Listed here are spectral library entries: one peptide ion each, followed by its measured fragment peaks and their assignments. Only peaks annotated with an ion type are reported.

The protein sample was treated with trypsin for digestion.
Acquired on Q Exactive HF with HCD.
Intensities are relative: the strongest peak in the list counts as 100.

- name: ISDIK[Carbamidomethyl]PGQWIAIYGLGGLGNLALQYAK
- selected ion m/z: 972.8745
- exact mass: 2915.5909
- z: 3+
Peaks
200.1393 (5) (y(2)-H2O)
201.1235 (6) (b(2))
228.1340 (16) (int. NL)
283.1412 (22) (int. PGQ)
285.1565 (7) (int. LGN)
298.1403 (7) (b(3)-H2O)
316.1502 (31) (b(3))
334.1771 (8) (int. IYG)
381.2136 (37) (y(3))
401.2395 (26) (a(4))
405.2147 (8) (int. LQY)
429.2362 (18) (b(4))
469.2185 (26) (int. PGQW)
491.2620 (7) (y(4)-H2O)
492.2477 (6) (y(4)-NH3)
509.2747 (33) (y(4))
541.7849 (26) (b(9)^2)
582.3051 (35) (int. PGQWI)
597.3233 (17) (b(5)-NH3)
605.3346 (6) (y(5)-NH3)
614.3506 (9) (b(5))
622.3591 (32) (y(5))
625.3418 (10) (b(11)-NH3^2)
633.8449 (8) (b(11)^2)
653.3400 (40) (int. PGQWIA)
679.3782 (32) (y(14)-NH3^2)
693.3948 (34) (y(6))
694.3843 (25) (b(6)-NH3)
750.4100 (30) (b(7)-H2O)
806.4753 (16) (y(7))
896.4785 (27) (b(8))
920.5138 (16) (y(8))
977.5424 (96) (y(9))
1066.5900 (9) (y(20)-NH3^2)
1082.5667 (47) (b(9))
1090.6345 (7) (y(10))
1147.6549 (53) (y(11))
1178.6194 (7) (b(10)-NH3)
1187.6300 (10) (y(12)-NH3)
1195.6443 (22) (b(10))
1204.6659 (100) (y(12))
1266.6736 (32) (b(11))
1267.6865 (34) (b(11) iso1)
1317.7388 (17) (y(13))
1374.7683 (43) (y(14))
1376.7444 (8) (b(26)-H2O^2)
1379.7655 (16) (b(12))
1380.7657 (21) (b(12) iso1)
1537.8256 (18) (y(15))
1538.8336 (21) (y(15) iso1)
Match probability: 0.90